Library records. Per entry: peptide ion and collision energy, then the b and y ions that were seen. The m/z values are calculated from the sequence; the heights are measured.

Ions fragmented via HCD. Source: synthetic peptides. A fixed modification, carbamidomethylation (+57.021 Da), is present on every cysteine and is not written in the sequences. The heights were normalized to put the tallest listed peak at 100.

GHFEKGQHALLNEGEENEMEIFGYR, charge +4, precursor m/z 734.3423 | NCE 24
175.119	9	y1
195.088	10	b2
271.640	6	y4^2
328.182	6	y5^2
338.182	7	y2
342.156	3	b3
395.204	59	y3
458.223	11	y7^2
471.199	2	b4
487.913	4	b13^3
496.738	5	b9^2
506.920	8	b14^3
542.272	100	y4
549.934	8	b15^3
553.281	9	b10^2
579.766	3	y9^2
592.948	7	b16^3
599.294	3	b5
609.823	10	b11^2
630.962	17	b17^3
644.287	5	y10^2
655.356	65	y5
666.844	16	b12^2
673.977	71	b18^3
717.657	6	b19^3
717.665	6	y18^3
731.365	24	b13^2
759.876	22	b14^2
760.671	16	b20^3
784.399	79	y6
824.397	56	b15^2
847.389	4	b22^3
888.919	46	b16^2
915.439	61	y7
945.940	32	b17^2
992.470	4	b9
1010.461	53	b18^2
1044.482	15	y8
1075.982	7	b19^2
1075.994	7	y18^2
1140.503	27	b20^2
1158.525	11	y9
1197.045	3	b21^2
1287.567	4	y10

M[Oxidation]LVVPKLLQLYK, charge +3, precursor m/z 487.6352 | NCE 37
147.113	61	y1
261.127	35	b2
310.176	69	y2
332.705	2	y5^2
360.195	43	b3
423.260	41	y3
453.295	18	y7^2
459.264	7	b4
501.821	100	y8^2
551.319	35	y4
664.403	72	y5
777.487	88	y6
905.582	33	y7
1002.635	47	y8
1101.703	3	y9

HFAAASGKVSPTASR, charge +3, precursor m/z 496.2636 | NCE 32
175.119	6	y1
262.151	2	y2
266.148	19	y5^2
285.135	40	b2
309.664	3	y6^2
333.188	4	y3
356.172	7	b3
385.701	3	b8^2
423.246	4	y8^2
427.209	11	b4
434.236	9	y4
435.235	18	b9^2
451.756	3	y9^2
478.751	8	b10^2
495.272	6	y10^2
498.246	15	b5
527.277	1	b11^2
530.791	7	y11^2
531.289	73	y5
566.309	11	y12^2
577.801	1	b12^2
585.278	9	b6
601.828	32	y13^2
618.321	100	y6
642.299	22	b7
675.362	23	y14^2
717.389	51	y7
770.394	11	b8
845.484	3	y8
869.463	1	b9
902.505	7	y9
956.495	1	b10
989.537	5	y10
1060.575	2	y11
1131.612	1	y12

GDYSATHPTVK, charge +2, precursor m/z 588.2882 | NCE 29
147.113	23	y1
173.056	11	b2
246.181	10	y2
291.174	1	y5^2
336.119	23	b3
341.698	3	y6^2
347.229	8	y3
377.216	8	y7^2
420.732	30	y8^2
423.151	15	b4
444.282	96	y4
494.188	5	b5
502.264	100	y9^2
559.777	13	y10^2
581.341	32	y5
595.236	7	b6
682.388	63	y6
732.295	24	b7
753.425	70	y7
840.457	97	y8
930.395	5	b9
1003.521	15	y9
1029.464	12	b10

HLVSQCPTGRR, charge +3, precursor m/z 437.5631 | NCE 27
175.119	4	y1
251.150	27	b2
293.675	3	y5^2
350.219	3	b3
363.174	1	b6^2
373.690	1	y6^2
388.242	1	y3
481.235	16	y8^2
489.289	1	y4
530.769	100	y9^2
565.309	4	b5
568.785	1	b10^2
586.342	5	y5
587.311	74	y10^2
725.340	1	b6
746.373	1	y6

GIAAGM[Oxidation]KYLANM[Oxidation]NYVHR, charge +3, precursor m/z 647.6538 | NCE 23
171.113	31	b2
175.119	6	y1
242.150	33	b3
312.178	11	y2
313.187	14	b4
411.246	6	y3
418.198	12	y6^2
475.219	17	y7^2
510.738	12	y8^2
553.787	5	b11^2
567.280	15	y9^2
574.310	4	y4
648.811	100	y10^2
684.326	3	b13^2
688.353	15	y5
765.858	10	b14^2
786.377	4	y12^2
814.887	55	y13^2
815.392	35	b15^2
835.388	4	y6
850.406	52	y14^2
883.921	9	b16^2
885.924	71	y15^2
949.431	5	y7
992.523	5	b10
1020.468	4	y8

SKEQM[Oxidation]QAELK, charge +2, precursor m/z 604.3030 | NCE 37
147.113	100	y1
216.134	91	b2
260.197	100	y2
310.639	3	b5^2
345.177	44	b3
374.668	4	b6^2
389.239	22	y3
410.187	5	b7^2
460.277	38	y4
473.235	10	b4
474.708	2	b8^2
560.787	13	y9^2
588.335	22	y5
620.271	5	b5
735.371	20	y6
748.329	10	b6
819.367	13	b7
863.429	19	y7
948.409	16	b8
992.472	40	y8
1061.493	3	b9